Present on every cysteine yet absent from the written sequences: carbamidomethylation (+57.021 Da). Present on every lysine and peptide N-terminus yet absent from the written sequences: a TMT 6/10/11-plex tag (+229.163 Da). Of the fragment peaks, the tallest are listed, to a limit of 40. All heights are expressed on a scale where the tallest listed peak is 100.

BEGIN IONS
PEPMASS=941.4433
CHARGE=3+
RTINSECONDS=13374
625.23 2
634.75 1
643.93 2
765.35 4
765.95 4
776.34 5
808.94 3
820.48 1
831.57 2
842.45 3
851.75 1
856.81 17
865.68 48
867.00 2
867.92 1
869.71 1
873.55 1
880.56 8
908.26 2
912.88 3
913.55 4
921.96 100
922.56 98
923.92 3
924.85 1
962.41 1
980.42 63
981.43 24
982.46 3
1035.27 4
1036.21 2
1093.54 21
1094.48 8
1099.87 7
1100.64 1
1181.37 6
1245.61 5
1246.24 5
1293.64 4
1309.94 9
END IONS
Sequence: FPTLEHCATGGESLLPEEYEQW, 90%
Molecular formula: C124[13C]4H185N28[15N]O41S | Calculated monoisotopic mass: 2821.3108 Da | Matched intensity: 64% | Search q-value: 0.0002 | Protein: medium-chain acyl-CoA ligase (Acsm1, A0A0G2K125) | Location: 414-435 | Protein's organism: Rattus norvegicus
Fragment assignments: b15++ = 921.96, y7 = 980.42, b14++ = 865.68, y7 isotope = 981.43, y8 = 1093.54, b21++ = 1309.94, y8 isotope = 1094.48, b18++ = 1099.87, b19++ = 1181.37, b20++ = 1245.61, b12++ = 765.35, y10 = 1293.64, b17++ = 1035.27, b13++ = 808.94, b9++ = 643.93

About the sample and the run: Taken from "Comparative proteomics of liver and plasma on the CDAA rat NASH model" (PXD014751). Derived from Rattus norvegicus. The sample: strain: Han Wistar (RjHan:WI); time: 12 weeks on diet; diet: CDAA and CSAA animals mixed in one TMT plex. Cleaved with trypsin. Note that the data were acquired on Orbitrap Fusion Lumos with CID fragmentation. Fragments were measured at unit resolution, so match them within 0.5 m/z.